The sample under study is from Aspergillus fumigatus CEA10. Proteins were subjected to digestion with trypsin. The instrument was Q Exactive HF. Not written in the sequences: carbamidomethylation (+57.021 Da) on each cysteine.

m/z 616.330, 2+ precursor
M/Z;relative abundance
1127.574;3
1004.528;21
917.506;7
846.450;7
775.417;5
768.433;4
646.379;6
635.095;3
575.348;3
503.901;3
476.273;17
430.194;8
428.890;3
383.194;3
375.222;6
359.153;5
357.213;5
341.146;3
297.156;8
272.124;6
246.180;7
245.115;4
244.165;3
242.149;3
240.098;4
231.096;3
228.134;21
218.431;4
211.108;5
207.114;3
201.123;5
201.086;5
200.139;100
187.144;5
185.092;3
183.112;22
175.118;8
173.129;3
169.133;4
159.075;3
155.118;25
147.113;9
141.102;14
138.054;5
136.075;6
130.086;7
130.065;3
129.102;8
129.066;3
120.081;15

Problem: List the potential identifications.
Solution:
  NISAAEAVTEVK | very strong, 99%

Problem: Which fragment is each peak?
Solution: 147.113 -> y1, 246.180 -> y2, 375.222 -> y3, 476.273 -> y4, 575.348 -> y5, 646.379 -> y6, 775.417 -> y7, 846.450 -> y8, 917.506 -> y9, 1004.528 -> y10, 228.134 -> b2, 129.102 -> y1-H2O, 130.086 -> y1-NH3, 357.213 -> y3-H2O, 211.108 -> b2-NH3, 297.156 -> b3-H2O, 200.139 -> a2, 159.075 -> int. SA, 173.129 -> int. IS-CO, 183.112 -> int. IS-H2O, 201.086 -> int. AE, 201.123 -> int. IS, 231.096 -> int. TE, 272.124 -> int. AAE, 359.153 -> int. SAAE

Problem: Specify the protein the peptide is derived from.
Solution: 60S ribosomal protein L13 (KXV57_006137, A0A229Y3W9), residues 171 to 182.

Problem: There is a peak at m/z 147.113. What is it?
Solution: The peak at m/z 147.113 is the ion y1, which here means the last residue (K), charge 1+.